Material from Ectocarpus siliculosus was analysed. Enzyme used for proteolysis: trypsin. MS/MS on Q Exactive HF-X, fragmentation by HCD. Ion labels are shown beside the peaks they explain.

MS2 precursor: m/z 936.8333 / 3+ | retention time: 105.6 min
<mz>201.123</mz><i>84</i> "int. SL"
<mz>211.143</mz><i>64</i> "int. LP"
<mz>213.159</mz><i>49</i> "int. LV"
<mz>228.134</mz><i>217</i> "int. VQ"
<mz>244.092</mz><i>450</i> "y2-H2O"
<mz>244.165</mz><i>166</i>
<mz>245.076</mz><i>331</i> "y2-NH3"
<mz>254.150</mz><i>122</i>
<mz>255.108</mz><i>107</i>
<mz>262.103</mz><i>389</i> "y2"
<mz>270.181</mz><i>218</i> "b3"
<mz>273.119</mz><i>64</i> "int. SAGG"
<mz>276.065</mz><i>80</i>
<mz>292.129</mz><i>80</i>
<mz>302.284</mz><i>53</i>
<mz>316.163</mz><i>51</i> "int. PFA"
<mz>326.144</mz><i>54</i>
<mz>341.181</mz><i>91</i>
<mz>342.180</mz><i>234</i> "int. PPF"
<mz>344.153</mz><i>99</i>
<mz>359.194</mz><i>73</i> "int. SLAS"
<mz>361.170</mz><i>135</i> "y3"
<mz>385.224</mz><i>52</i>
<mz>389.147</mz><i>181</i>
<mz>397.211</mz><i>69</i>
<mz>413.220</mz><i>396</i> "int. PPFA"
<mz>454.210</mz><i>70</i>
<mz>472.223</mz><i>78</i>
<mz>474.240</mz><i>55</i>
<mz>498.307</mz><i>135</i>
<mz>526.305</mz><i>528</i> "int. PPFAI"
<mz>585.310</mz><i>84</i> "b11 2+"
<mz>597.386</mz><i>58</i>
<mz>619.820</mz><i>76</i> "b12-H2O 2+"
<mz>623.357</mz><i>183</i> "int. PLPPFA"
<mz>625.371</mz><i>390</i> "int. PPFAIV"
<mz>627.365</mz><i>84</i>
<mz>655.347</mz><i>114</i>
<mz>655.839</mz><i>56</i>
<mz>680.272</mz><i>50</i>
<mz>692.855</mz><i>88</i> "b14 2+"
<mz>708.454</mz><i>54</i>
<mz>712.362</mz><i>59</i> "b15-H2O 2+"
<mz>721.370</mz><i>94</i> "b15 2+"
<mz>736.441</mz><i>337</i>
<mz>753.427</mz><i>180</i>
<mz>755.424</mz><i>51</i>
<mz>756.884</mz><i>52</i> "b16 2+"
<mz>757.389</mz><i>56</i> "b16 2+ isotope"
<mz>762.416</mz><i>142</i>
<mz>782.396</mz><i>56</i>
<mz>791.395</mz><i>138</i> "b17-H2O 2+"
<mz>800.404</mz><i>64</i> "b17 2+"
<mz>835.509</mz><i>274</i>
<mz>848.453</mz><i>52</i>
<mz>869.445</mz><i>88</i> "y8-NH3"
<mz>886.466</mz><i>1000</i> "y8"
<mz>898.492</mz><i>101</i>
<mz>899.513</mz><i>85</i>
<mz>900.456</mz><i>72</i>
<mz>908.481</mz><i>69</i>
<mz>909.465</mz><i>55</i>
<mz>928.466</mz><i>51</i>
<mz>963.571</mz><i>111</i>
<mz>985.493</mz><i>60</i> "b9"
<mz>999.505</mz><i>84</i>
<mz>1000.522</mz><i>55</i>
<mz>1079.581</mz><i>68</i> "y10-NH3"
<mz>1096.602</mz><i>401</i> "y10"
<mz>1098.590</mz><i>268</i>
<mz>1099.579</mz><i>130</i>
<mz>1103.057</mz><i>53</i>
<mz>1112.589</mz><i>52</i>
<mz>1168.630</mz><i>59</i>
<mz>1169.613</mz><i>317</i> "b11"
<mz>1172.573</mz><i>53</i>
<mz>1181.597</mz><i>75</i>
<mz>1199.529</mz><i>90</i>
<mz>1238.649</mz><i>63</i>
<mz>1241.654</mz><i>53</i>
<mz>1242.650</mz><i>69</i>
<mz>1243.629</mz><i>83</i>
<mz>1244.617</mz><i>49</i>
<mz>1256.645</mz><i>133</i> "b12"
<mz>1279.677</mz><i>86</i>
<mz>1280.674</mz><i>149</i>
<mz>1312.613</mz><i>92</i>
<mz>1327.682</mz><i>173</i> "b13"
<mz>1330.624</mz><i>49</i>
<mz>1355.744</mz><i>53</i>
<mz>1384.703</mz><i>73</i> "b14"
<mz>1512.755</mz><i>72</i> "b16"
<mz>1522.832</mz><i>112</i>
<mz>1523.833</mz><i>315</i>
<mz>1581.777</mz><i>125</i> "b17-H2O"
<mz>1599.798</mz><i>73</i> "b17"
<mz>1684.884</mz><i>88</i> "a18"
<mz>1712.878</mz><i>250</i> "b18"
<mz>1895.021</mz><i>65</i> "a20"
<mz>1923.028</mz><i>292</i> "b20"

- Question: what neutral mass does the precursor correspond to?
  It comes to 2807.478 Da, via (m/z − 1.00728) × 3.

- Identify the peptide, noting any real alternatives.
  GLVLDEDRSLASAGGASLPLPPFAIVQD
Assignment confidence: very strong
Alternative assignments: -